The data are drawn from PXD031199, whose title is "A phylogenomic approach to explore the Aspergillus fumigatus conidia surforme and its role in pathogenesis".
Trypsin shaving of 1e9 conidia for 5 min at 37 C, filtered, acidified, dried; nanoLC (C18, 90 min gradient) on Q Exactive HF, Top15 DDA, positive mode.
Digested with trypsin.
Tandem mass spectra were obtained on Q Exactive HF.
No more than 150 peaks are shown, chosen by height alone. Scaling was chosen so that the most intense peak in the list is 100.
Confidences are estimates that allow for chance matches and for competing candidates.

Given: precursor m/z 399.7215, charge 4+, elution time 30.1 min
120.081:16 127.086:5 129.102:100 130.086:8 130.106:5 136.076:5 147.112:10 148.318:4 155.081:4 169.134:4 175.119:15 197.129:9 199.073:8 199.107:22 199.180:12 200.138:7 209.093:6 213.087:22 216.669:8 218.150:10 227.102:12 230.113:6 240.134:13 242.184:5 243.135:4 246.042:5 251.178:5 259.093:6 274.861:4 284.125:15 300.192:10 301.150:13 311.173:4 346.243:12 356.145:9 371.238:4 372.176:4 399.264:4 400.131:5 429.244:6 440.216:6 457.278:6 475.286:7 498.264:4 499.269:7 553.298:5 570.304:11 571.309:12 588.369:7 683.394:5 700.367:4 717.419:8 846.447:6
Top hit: LKPDAQPEELEKAK
Estimated confidence: 99%
Not ruled out: none close
PTMs: none
Formula: C70H118N18O24
Precursor error: +0.2 ppm
Matched intensity: 37%
Backbone bonds with an ion: 8 of 13
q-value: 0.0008
Specificity: one end was not made by the enzyme
What each peak is:
mz,ion
129.102,y1-H2O
346.243,y3
218.150,y2
147.112,y1
130.086,y1-NH3
717.419,y6
475.286,y4
200.138,y2-H2O
588.369,y5
846.447,y7
457.278,y4-H2O
130.106,y1-H2O isotope
242.184,b2